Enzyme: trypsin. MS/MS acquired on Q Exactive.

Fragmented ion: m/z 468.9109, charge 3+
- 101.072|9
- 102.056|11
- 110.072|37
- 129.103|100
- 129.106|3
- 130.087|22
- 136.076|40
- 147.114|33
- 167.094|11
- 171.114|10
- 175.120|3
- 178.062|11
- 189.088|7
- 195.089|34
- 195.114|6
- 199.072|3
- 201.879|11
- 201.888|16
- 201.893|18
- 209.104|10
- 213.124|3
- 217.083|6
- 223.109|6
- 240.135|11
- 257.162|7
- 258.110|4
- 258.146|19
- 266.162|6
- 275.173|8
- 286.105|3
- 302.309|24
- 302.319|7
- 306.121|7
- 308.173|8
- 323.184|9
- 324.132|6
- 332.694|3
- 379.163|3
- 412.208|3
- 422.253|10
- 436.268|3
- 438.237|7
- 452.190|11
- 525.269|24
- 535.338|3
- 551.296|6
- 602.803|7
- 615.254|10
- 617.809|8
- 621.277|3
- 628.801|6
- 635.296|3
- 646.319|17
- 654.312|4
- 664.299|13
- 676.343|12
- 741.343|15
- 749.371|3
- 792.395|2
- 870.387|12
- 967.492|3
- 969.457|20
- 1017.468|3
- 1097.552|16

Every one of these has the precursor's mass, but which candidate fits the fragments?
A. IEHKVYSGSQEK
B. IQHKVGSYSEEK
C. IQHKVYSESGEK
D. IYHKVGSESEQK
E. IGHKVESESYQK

The answer is E. A count of matched b and y ions gives 3 for A, 2 for B, 3 for C, 3 for D and 17 for E.

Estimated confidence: confident
Peaks accounted for:
- imm Q, 101.07
- imm E, 102.06
- imm H, 110.07
- y1-H2O, 129.10
- y1-NH3, 130.09
- imm Y, 136.08
- y1, 147.11
- GH-CO internal, 167.09
- b2, 171.11
- ES-CO internal, 189.09
- GH internal, 195.09
- ES-H2O internal, 199.07
- ES internal, 217.08
- y2-H2O, 257.16
- y2-NH3, 258.15
- HK internal, 266.16
- y2, 275.17
- b3, 308.17
- GHK internal, 323.18
- b6^2, 332.69
- SYQ internal, 379.16
- y10^3, 412.21
- GHKV internal, 422.25
- b4, 436.27
- y3, 438.24
- y4, 525.27
- b5, 535.34
- y10^2, 617.81
- y11^2, 646.32
- y5, 654.31
- y6, 741.34
- y7, 870.39
- b9, 967.49
- y8, 969.46
- y9, 1097.55